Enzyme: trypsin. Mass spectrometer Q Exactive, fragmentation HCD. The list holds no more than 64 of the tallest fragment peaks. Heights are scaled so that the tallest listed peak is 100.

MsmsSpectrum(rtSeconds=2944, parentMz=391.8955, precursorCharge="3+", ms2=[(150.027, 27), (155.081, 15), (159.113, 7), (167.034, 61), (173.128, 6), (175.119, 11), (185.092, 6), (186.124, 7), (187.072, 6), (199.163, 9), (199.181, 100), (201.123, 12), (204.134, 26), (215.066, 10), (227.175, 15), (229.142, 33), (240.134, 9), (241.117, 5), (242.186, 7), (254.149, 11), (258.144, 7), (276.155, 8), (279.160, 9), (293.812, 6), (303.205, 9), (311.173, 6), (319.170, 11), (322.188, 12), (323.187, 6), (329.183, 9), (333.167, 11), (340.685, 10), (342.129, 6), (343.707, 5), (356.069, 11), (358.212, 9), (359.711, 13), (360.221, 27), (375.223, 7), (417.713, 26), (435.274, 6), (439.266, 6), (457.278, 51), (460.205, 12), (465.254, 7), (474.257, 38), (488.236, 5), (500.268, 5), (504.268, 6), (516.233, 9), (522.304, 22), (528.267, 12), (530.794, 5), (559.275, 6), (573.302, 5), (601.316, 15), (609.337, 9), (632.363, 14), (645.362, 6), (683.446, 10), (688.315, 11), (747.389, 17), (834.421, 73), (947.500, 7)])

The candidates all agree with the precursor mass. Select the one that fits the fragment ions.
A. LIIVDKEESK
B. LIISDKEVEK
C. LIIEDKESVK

(B)

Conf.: 99%
Interpreted peaks:
mz,ion
276.155,y(2)
375.223,y(3)
504.268,y(4)
632.363,y(5)
747.389,y(6)
834.421,y(7)
417.713,y(7)^2
947.500,y(8)
474.257,y(8)^2
530.794,y(9)^2
227.175,b(2)
258.144,y(2)-18
465.254,y(8)-18^2
199.181,a(2)
460.205,int SDKE
Probable second peptide in the scan: IKETELPGVGK/3 at m/z 390.90, with y(2) 204.134, b(2) 242.186, y(3) 303.205, y(4) 360.221, y(5) 457.278, b(5) 601.316